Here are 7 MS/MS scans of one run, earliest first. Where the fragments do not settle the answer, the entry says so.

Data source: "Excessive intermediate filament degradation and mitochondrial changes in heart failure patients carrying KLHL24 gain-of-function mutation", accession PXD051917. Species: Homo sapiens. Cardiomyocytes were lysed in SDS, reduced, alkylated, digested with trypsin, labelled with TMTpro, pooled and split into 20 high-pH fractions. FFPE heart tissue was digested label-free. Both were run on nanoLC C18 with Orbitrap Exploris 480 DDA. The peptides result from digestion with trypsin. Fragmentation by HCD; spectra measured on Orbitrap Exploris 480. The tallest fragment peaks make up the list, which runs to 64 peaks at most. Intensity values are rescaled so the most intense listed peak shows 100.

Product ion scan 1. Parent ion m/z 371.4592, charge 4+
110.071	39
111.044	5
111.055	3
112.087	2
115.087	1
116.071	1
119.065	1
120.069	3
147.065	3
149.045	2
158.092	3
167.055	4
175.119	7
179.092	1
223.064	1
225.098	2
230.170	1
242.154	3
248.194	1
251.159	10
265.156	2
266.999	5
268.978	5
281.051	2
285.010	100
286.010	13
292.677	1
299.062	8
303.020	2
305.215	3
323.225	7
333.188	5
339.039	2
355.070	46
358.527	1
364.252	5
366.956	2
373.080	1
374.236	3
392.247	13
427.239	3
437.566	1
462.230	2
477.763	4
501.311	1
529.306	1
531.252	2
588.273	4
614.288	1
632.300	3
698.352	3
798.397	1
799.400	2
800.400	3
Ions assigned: none made
Rank 1: unassigned
Precursor neutral mass: 1481.808 Da

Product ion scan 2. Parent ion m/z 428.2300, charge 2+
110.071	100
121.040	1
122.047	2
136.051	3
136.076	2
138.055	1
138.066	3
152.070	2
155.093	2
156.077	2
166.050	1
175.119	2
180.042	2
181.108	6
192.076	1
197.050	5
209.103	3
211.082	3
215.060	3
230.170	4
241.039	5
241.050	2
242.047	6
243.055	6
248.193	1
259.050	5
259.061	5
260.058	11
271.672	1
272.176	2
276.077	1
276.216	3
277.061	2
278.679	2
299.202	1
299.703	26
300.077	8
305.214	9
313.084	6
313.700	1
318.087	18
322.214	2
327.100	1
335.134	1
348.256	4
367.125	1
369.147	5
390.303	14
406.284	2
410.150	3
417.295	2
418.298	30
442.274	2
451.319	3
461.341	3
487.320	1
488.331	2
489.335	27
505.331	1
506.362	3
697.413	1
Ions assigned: none made
Rank 1: unknown
Precursor neutral mass: 854.445 Da

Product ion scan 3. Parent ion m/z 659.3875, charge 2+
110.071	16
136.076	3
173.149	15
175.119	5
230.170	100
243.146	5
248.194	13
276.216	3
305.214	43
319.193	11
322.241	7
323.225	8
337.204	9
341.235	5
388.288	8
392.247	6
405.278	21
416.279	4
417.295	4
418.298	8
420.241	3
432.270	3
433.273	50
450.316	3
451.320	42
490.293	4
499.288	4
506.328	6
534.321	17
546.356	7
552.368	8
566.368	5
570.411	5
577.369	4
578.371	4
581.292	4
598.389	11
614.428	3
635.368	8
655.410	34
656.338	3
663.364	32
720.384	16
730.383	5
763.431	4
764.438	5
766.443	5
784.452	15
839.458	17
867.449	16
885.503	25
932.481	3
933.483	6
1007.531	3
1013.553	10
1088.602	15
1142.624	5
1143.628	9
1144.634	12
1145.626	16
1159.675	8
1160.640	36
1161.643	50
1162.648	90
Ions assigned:
- 451.32: y1 +K[TMTpro]
- 598.39: y2 +F
- 655.41: y3 +G
- 392.25: b1 +[TMTpro]-S
- 663.36: b4 +SPS
- 720.38: b5 +G
- 867.45: b6 +F
- 635.37: a4
- 839.46: a6
- 305.21: intact tag
Rank 1: [TMTpro]-SSPSGFK[TMTpro] [0.40]; else anything else [0.60]
Precursor neutral mass: 1316.760 Da

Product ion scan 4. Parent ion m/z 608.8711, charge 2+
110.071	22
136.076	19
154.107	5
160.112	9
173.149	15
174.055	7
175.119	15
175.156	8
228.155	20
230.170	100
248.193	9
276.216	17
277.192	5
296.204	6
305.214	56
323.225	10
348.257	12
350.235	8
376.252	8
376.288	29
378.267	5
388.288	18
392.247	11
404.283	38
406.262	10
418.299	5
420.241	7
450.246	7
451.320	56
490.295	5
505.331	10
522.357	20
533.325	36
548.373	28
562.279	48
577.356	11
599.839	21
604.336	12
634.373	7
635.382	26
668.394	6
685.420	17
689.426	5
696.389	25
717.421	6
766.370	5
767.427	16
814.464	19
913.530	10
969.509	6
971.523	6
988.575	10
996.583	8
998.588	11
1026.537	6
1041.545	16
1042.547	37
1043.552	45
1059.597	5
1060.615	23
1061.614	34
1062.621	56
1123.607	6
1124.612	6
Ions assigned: none made
Rank 1: no confident match
Precursor neutral mass: 1215.728 Da

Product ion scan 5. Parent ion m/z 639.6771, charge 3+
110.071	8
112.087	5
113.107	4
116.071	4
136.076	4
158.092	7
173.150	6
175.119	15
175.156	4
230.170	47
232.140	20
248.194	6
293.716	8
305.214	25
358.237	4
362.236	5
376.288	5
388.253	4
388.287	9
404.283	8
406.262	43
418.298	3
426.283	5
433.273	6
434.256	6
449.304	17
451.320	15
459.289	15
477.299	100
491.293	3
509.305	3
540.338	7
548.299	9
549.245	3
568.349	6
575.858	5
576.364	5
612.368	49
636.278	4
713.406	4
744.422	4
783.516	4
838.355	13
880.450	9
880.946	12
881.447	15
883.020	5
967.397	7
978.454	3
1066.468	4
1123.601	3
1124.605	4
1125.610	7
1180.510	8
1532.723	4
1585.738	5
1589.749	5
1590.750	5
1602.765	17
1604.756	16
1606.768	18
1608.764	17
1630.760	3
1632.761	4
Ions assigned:
- 175.12: y1 +R
- 232.14: y2 +G
- 549.25: y5 +GME
- 636.28: y6 +S
- 838.36: y8 +AM
- 967.40: y9 +E
- 1066.47: y10 +V
- 1180.51: y11 +N
- 426.28: b2²⁺ +[TMTpro]-K[TMTpro]N
- 540.34: b4²⁺ +VE
- 575.86: b5²⁺ +A
- 713.41: b8²⁺ +MSG
- 158.09: y1-NH3
- 112.09: immonium R-NH3
- 305.21: intact tag
- 576.36: b5²⁺ iso1
Rank 1: [TMTpro]-K[TMTpro]NVEAMSGMEGR [0.90]
Bonds covered: 10 of 11; Organism: Homo sapiens; Precursor neutral mass: 1916.009 Da

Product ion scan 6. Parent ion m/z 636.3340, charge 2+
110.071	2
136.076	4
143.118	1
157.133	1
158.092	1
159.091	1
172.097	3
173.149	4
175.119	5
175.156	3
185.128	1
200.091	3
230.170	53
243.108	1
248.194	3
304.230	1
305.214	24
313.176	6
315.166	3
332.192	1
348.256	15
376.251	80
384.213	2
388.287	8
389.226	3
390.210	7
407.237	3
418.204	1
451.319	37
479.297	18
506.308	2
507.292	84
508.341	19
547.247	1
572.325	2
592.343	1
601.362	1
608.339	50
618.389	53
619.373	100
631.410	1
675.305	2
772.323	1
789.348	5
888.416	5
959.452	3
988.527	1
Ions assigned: none made
Rank 1: no reliable match
Precursor neutral mass: 1270.653 Da

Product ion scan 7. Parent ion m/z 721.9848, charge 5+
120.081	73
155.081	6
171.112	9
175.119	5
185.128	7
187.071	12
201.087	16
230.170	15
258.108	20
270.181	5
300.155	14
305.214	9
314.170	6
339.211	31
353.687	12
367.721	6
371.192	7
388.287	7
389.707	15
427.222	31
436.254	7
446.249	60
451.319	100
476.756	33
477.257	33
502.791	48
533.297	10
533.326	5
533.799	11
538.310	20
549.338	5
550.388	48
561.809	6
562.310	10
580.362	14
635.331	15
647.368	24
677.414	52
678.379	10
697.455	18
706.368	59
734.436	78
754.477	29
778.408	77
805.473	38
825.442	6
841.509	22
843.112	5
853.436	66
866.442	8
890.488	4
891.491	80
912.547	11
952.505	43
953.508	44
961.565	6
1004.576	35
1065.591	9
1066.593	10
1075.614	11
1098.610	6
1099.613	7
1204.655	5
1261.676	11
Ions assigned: none made
Rank 1: unknown
Precursor neutral mass: 3604.888 Da